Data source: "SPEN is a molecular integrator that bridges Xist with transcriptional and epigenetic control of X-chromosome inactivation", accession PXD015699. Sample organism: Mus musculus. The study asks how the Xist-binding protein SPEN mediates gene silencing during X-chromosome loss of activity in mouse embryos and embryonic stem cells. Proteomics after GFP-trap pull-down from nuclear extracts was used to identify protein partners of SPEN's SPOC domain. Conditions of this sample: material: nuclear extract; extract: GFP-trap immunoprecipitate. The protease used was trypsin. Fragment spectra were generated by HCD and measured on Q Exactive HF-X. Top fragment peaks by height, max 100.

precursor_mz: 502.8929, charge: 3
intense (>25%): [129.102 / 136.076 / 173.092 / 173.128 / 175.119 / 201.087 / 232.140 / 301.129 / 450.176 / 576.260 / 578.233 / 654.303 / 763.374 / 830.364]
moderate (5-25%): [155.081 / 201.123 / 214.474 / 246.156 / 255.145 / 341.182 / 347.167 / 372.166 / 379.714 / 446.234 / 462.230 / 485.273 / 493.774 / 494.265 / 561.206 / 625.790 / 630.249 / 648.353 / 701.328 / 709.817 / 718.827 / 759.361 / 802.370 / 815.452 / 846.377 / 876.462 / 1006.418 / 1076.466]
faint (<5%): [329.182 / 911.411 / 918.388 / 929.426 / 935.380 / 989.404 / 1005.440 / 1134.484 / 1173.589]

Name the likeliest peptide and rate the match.
TVYHAEEVQCDGR (confidence 0.99)

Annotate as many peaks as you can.
  175.119 y1+
  232.140 y2+
  347.167 y3+
  450.176 y4+
  578.233 y5+
  935.380 y8+
  1006.418 y9+
  201.123 b2+
  701.328 b6+
  830.364 b7+
  929.426 b8+
  561.206 y5-NH3+
  989.404 y9-NH3+
  911.411 b8-H2O+
  173.128 a2+
  802.370 a7+
  173.092 AE-CO internal
  201.087 AE internal
  301.129 YH internal
  372.166 YHA internal
  136.076 Y immonium

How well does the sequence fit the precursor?
Calculation gives m/z 502.8929, hence an error of 0.0 ppm.

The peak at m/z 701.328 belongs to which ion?
Assignment for m/z 701.328: b6+, i.e. the first 6 residues (TVYHAE), charge 1+.